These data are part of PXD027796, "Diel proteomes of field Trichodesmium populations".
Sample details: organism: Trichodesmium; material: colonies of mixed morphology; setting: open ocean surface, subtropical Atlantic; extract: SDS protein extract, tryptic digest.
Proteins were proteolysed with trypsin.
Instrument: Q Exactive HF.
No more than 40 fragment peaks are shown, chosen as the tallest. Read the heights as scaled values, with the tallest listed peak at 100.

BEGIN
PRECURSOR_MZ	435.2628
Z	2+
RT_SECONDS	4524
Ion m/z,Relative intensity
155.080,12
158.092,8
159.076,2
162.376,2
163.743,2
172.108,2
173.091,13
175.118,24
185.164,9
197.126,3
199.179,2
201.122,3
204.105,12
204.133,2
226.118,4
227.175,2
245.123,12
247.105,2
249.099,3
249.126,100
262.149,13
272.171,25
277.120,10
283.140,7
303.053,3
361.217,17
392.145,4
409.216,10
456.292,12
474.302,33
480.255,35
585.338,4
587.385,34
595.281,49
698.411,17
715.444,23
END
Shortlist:
#1 GPQLLVSR, very strong
PTMs: none; Chemical formula: C38H68N12O11; Calculated monoisotopic mass: 868.5131 Da; Precursor mass error: -2.3 ppm; Matched intensity: 43%; Bond coverage: 6 of 7; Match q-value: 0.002; Neutral mass: 868.511 Da; Residues whose order the peaks leave open: G1-P2
Ion assignments: b2+ (155.08), y1-NH3+ (158.09), y1+ (175.12), int LL-CO (199.18), int PQ (226.12), int LL (227.18), y2-NH3+ (245.12), y2+ (262.15), b3+ (283.14), y3+ (361.22), y4-H2O+ (456.29), y4+ (474.30), y5+ (587.39), y6-NH3+ (698.41), y6+ (715.44)